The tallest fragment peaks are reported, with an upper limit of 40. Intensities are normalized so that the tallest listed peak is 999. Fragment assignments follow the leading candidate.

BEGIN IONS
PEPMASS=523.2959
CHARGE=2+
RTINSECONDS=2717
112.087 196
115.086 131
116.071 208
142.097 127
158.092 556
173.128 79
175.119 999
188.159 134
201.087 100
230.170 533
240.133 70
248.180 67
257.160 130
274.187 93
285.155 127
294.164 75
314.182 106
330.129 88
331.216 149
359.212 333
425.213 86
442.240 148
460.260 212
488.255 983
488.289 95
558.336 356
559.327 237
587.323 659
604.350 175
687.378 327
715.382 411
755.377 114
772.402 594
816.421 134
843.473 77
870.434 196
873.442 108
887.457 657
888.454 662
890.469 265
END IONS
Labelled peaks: {"Imm-R-17": 112.087, "y1-17": 158.092, "y1": 175.119, "whole tag": 230.170, "y2-17": 257.160, "y2": 274.187, "internal-VQG": 285.155, "y3-17": 314.182, "a1": 331.216, "b1": 359.212, "y4-17": 442.240, "a2": 460.260, "b2": 488.255, "y5": 558.336, "a3": 559.327, "b3": 587.323, "y6": 687.378, "b4": 715.382, "b5-17": 755.377, "b5": 772.402}
Matches:
1. [+229.1629]-EEVQGVR (secure)
Backbone bonds with an ion: 6 of 6; Organism: Homo sapiens; Order not shown by the fragments: none

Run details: This sample is of Homo sapiens origin. Cleaved with trypsin. Spectra from Q Exactive.